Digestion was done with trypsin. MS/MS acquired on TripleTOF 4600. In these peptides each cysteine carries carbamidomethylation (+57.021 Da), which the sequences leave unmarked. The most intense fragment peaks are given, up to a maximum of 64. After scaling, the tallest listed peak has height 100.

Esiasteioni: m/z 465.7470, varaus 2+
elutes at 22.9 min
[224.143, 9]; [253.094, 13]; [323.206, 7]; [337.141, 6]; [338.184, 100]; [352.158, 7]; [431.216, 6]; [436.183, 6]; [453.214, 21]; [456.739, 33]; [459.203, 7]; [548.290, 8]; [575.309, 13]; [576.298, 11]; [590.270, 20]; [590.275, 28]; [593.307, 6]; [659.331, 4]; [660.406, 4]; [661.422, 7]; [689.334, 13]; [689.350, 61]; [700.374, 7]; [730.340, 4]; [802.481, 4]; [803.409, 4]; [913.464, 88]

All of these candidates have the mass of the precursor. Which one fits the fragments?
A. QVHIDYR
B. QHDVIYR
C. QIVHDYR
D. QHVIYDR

C. Tally of matched b and y ions: 3 for A, 2 for B, 5 for C and 1 for D.

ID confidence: 0.99
Peaks accounted for:
| m/z | ion |
|---|---|
| 224.143 | b2-H2O |
| 253.094 | int(HD) |
| 323.206 | b3-H2O |
| 338.184 | y2 |
| 436.183 | y3-NH3 |
| 453.214 | y3 |
| 456.739 | p-H2O^2+ |
| 590.270 | y4 |
| 593.307 | b5 |
| 689.334 | y5 |